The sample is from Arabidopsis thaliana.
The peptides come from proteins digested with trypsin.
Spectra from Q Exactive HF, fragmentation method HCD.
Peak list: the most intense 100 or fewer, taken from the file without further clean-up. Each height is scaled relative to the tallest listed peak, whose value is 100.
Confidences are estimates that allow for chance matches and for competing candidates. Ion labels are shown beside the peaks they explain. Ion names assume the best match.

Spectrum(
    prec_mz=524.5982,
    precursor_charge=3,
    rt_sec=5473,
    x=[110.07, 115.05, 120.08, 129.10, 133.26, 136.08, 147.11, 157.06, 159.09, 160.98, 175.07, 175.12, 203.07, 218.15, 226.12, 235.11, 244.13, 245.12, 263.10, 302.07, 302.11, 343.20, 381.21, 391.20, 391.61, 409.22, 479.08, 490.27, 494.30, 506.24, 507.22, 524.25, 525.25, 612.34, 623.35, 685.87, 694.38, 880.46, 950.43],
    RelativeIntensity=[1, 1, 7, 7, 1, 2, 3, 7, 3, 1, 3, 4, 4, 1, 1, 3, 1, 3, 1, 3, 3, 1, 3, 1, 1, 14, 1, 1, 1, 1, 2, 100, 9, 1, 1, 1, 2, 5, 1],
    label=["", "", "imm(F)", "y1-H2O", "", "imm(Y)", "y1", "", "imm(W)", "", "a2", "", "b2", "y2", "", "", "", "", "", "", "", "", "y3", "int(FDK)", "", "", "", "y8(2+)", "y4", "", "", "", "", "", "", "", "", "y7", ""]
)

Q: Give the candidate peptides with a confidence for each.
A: SDFDKVWAEIYAK
Match confidence: secure

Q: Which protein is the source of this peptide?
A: Paired amphipathic helix protein Sin3-like 3 (SNL3, O48686), residues 583 to 595; number of other genes with the same peptide: 4.

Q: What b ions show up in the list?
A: b2.

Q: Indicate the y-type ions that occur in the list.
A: y1, y2, y3, y4, y7 and y8.

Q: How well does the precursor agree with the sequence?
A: With a calculated m/z of 524.5962, the error comes to +3.8 ppm.